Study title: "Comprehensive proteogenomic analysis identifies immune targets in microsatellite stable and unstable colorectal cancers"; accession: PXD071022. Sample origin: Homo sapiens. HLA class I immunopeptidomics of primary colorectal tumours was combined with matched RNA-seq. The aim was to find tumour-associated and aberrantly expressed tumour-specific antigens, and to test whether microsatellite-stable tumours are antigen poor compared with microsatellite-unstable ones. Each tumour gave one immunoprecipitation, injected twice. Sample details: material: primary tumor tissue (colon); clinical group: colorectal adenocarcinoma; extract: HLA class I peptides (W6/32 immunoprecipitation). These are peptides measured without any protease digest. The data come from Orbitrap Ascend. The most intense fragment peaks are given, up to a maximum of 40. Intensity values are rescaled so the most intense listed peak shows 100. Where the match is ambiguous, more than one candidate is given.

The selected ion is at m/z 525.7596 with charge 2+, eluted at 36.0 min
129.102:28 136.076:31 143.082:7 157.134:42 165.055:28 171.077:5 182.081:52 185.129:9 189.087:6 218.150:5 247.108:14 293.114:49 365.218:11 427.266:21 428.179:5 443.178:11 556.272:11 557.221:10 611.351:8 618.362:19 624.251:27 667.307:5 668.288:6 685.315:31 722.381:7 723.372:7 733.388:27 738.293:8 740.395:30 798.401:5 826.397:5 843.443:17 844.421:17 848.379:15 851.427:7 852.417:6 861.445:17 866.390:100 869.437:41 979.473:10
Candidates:
1. ALKNPSEEY	confident, 99%
PTMs: none; Bond coverage: 7 of 8; From protein: DNA mismatch repair protein Mlh1 (MLH1, P40692); Protein positions: 165-173
What each peak is:
136.076 imm. Y
157.134 a2
182.081 y1
185.129 b2
293.114 y2-H2O
427.266 b4
428.179 internal NPSE
443.178 internal PSEE
611.351 b6
624.251 y5
722.381 b7-H2O
723.372 b7-NH3
738.293 y6
740.395 b7
848.379 y7-H2O
851.427 b8-H2O
852.417 b8-NH3
866.390 y7
869.437 b8
979.473 y8